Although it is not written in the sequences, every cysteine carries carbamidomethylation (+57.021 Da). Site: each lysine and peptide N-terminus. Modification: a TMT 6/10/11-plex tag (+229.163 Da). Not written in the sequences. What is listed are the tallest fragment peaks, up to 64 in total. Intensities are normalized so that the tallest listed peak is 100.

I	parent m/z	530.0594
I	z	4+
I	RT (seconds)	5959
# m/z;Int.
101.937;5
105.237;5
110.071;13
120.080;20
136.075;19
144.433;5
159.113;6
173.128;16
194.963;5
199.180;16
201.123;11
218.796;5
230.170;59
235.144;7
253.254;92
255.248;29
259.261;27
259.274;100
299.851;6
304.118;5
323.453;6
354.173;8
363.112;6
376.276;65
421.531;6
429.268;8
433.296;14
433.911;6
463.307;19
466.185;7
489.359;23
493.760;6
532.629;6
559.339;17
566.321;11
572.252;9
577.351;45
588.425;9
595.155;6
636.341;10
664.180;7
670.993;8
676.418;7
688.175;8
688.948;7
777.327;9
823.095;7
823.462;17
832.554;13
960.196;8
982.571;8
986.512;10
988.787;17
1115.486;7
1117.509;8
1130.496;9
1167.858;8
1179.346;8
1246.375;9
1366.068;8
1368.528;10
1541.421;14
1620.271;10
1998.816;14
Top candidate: AQHSGLYVVGVTVNSK (prob. 99%)
Formula: C89[13C]8H159N23[15N]2O27
Precursor mass error: +1.8 ppm
Matched intensity: 31%
Cleavages seen: 8 of 15
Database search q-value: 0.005
Stretches of unproven order: A1-Q2, S4-L6, V8-T12
Annotated peaks: 376.276 is y1, 463.307 is y2, 577.351 is y3, 676.418 is y4, 429.268 is b2, 566.321 is b3, 823.462 is b6, 986.512 is b7, 493.760 is b7^2, 559.339 is y3-H2O, 110.071 is imm. H, 136.075 is imm. Y, 230.170 is cleaved tag

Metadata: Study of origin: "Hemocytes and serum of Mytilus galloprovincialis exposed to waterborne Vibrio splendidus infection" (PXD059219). Organism(s): Mytilus galloprovincialis. Mediterranean mussels were challenged with waterborne Vibrio splendidus for 24 hours and hemolymph proteomes were compared with unchallenged controls. Hemocytes and serum were analysed separately, each as a TMT 10-plex of 5 control and 5 infected pools, fractionated into 8 high-pH fractions. Recorded for this sample: run type: fraction series; material: hemocytes; tmt mix: 5 control and 5 Vibrio splendidus infected pools; fraction: high pH fraction 7. The digest was prepared with trypsin. Instrument used: LTQ Orbitrap Elite.